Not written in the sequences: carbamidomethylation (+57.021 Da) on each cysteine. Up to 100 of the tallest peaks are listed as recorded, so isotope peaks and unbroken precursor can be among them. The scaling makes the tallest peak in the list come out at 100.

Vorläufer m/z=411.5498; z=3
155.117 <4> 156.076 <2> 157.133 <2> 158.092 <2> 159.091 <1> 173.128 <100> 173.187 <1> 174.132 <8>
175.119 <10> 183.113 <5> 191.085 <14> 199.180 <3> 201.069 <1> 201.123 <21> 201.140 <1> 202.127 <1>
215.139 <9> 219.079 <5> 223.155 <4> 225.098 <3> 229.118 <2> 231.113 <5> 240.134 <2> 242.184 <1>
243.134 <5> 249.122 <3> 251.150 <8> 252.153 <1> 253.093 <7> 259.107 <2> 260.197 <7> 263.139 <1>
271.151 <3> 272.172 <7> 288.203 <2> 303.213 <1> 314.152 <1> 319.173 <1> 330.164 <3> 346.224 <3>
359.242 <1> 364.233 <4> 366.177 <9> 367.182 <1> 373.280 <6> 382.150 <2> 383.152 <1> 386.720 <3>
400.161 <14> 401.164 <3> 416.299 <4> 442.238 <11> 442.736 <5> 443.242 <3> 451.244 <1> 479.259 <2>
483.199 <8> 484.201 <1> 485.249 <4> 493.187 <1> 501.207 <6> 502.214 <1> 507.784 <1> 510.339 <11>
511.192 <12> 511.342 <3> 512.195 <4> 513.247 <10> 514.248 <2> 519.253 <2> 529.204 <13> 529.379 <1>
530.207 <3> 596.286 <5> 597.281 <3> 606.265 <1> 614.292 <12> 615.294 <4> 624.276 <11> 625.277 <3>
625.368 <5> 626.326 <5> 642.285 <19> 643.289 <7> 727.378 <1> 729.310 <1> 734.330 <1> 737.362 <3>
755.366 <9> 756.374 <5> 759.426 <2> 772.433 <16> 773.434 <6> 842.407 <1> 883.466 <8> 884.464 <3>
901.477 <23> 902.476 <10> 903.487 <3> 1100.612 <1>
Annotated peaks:
901.477,y7
772.433,y6
191.085,a2
400.161,int. FDH
529.204,int. EFDH
510.339,y4
442.238,y7-H2O++
902.476,y7 isotope
513.247,int. FDHL
366.177,int. DHL
883.466,y7-H2O
260.197,y2
373.280,y3
773.434,y6 isotope
625.368,y5
219.079,b2
442.736,y7-H2O++ isotope
364.233,int. HLI
903.487,y7 2nd isotope
530.207,int. EFDH isotope
401.164,int. FDH isotope
511.342,y4 isotope
884.464,y7-H2O isotope
330.164,int. SIE
386.720,y6++
443.242,y7-H2O++ 2nd isotope
479.259,int. DHLI
514.248,int. FDHL isotope
451.244,y7++
507.784,y8++
367.182,int. DHL isotope
314.152,b3-H2O
201.069,b2-H2O
242.184,y2-H2O
What it could be:
* MSIEFDHLIK, probability 99%
Monoisotopic mass: 1231.6271 Da | Explained intensity: 36% | Bonds covered: 7 of 9 | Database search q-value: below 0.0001 | Protein match: Restriction endonuclease type II NotI domain-containing protein (SPO1048, Q5LUK6) | Precursor neutral mass: 1231.628 Da | Order taken from the database: M1-S2, I9-K10

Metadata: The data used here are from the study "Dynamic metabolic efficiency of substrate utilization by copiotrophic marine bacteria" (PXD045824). Species listed for the study: Alteromonas macleodii and Ruegeria pomeroyi DSS-3. The sample: strain: DSS-3; material: cells; medium: glucose + acetate. Proteolysis: trypsin. The instrument used was Orbitrap Fusion.